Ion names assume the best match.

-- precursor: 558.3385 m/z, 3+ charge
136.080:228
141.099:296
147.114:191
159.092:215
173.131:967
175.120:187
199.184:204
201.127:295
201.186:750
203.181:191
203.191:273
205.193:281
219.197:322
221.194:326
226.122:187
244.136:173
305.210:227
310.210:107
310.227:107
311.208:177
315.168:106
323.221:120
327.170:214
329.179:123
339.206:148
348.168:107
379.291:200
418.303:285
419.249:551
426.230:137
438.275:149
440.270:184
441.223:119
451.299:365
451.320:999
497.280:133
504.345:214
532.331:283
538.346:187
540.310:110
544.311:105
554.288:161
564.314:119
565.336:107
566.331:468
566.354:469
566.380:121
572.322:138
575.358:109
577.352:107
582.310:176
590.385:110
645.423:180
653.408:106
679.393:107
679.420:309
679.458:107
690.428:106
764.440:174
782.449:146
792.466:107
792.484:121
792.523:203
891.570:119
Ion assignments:
a2 173.131
b2 201.127
internal AGP 226.122
internal SGVA 315.168
b4-H2O 327.170
internal AGPL 339.206
b5-H2O 426.230
y1 451.320
b6-H2O 497.280
b7-H2O 554.288
y2 566.354
y3 679.420
b9-H2O 764.440
b9 782.449
y4 792.523
y5 891.570
Best candidate: TVSGVAGPLVILDK(itraq8)
Match confidence: 0.80
Other candidates: other, 0.20

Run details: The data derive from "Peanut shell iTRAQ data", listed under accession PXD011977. The biological source of the sample is Arachis hypogaea. Experimental condition: run type: fraction series; material: shell; extract: high-pH reversed-phase peptide fraction; itraq channels: mixed treatment conditions. Proteolysis was carried out with trypsin. The instrument used was TripleTOF 5600.